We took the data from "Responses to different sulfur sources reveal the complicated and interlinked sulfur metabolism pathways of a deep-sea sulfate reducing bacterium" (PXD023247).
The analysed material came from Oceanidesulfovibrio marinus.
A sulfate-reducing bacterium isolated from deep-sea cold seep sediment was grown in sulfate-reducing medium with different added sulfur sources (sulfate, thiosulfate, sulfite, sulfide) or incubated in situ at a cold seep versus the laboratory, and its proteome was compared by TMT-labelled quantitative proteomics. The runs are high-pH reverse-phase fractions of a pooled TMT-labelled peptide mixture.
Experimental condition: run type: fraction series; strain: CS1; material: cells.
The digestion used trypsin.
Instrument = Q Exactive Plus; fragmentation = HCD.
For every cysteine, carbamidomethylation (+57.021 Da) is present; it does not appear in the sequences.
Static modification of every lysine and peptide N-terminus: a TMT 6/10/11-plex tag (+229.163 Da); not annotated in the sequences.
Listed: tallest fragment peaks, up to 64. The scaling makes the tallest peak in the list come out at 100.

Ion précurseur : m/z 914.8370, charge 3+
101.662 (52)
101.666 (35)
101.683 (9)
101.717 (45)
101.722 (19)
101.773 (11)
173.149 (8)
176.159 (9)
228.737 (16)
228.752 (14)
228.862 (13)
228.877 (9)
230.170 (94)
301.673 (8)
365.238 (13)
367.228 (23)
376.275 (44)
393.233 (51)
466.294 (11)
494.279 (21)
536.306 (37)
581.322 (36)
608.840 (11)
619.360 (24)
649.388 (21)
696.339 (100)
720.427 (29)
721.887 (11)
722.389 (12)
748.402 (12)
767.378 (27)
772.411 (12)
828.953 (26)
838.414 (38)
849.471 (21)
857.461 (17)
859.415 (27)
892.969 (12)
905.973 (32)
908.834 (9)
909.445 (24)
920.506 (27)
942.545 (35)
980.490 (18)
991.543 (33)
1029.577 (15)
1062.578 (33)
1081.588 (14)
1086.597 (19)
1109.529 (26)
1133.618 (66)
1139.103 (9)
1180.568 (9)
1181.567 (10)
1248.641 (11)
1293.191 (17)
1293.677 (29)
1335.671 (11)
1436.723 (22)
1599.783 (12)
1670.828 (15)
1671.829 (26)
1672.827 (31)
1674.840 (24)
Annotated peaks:
230.170 → intact tag
301.673 → y4-NH3 2+
367.228 → b1
376.275 → y1
466.294 → b2
581.322 → b3
608.840 → b6 2+
619.360 → y4
721.887 → b8 2+
722.389 → b8 2+ 13C
748.402 → y5
772.411 → b9 2+
828.953 → b10 2+
857.461 → b11 2+
859.415 → b5
908.834 → parent-H2O 3+
942.545 → y14 2+
991.543 → y15-NH3 2+
1029.577 → y8
1062.578 → b15 2+
1081.588 → y16 2+
1086.597 → y9
1139.103 → y17 2+
Sequence: HVDYDKPETLGPALEGGEK
Confidence in the match: high
Molecular formula: C114[13C]12H199N26[15N]3O38 | Share of listed intensity explained: 34% | Bonds covered: 12 of 18 | Protein match: SDR family oxidoreductase (E8L03_11170, A0ABX6NFR1) | Observed mass: 2741.489 Da
Probable second peptide in the scan: YTSDAAAAEALCK (2+, m/z 914.98): b2 494.279, y2 536.306, y3 649.388, b4 696.339, y4 720.427, b5 767.378, b6 838.414, y5 849.471, b7 909.445, y6 920.506, b8 980.490, b9 1109.529, y9 1133.618, b10 1180.568, y10 1248.641, y11 1335.671, y12 1436.723